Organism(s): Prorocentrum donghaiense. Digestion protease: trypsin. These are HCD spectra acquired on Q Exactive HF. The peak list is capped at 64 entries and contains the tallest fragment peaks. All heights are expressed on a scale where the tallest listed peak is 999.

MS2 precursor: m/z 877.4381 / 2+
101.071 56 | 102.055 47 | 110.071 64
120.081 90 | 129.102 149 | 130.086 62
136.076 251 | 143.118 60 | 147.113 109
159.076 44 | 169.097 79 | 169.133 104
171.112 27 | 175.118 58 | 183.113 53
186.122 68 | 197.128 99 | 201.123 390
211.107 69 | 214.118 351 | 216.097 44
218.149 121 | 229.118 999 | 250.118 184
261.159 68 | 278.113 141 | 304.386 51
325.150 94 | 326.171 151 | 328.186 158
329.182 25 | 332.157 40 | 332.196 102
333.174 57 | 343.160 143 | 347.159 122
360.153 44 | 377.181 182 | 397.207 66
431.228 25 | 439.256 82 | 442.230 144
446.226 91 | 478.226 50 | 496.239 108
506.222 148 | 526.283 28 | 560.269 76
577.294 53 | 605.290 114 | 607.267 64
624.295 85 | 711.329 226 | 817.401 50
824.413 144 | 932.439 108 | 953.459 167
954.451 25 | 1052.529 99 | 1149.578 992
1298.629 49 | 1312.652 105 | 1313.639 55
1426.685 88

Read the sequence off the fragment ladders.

The precursor is at m/z 877.4381, its charge is 2+, and its neutral mass is 1752.862 Da.

Starting from water plus a proton (19.018), the y series reads from the C-terminus:
y1 147.113: +128.095 = K
y2 218.149: +71.036 = A
y3 333.174: +115.025 = D
y4 496.239: +163.065 = Y
y5 624.295: +128.056 = Q
y6 711.329: +87.034 = S
y7 824.413: +113.084 = L/I
y8 953.459: +129.046 = E
y9 1052.529: +99.070 = V
y10 1149.578: +97.049 = P
y11 1312.652: +163.074 = Y
y12 1426.685: +114.033 = N
Final y -> MH+: 327.18 = an open gap

b ladder from the N-terminus, baseline proton = 1.007:
b2 229.118: +228.111 = maybe D + L/I, or E + V, or M + P; order not shown
b3 328.186: +99.068 = V
b4 442.230: +114.044 = N
b5 605.290: +163.060 = Y

Result: [228.111]VNYPVELSQYDAK, incomplete where a mass is shown. L = Leu or Ile.

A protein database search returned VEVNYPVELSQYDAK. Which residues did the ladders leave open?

Gap 228.111 -> VE (228.111)
The whole peptide comes to 1752.857 Da, against 1752.862 measured.

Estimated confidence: very high
Fragment assignments:
101.071  Imm-Q
102.055  Imm-E
129.102  y1-H2O
130.086  y1-NH3
136.076  Imm-Y
147.113  y1
169.133  internal PV-CO
186.122  internal VN-CO
197.128  internal PV
201.123  a2
211.107  b2-H2O
214.118  internal VN
216.097  internal SQ
218.149  y2
229.118  b2
250.118  internal NY-CO
278.113  internal NY
325.150  internal EVN-H2O
326.171  internal PVE
328.186  b3
329.182  internal LSQ
333.174  y3
343.160  internal EVN
377.181  internal VNY
439.256  internal PVEL
442.230  b4
478.226  y4-H2O
496.239  y4
506.222  internal EVNY
526.283  internal PVELS
577.294  a5
605.290  b5
607.267  y5-NH3
624.295  y5
711.329  y6
824.413  y7
953.459  y8
1052.529  y9
1149.578  y10
1312.652  y11
1426.685  y12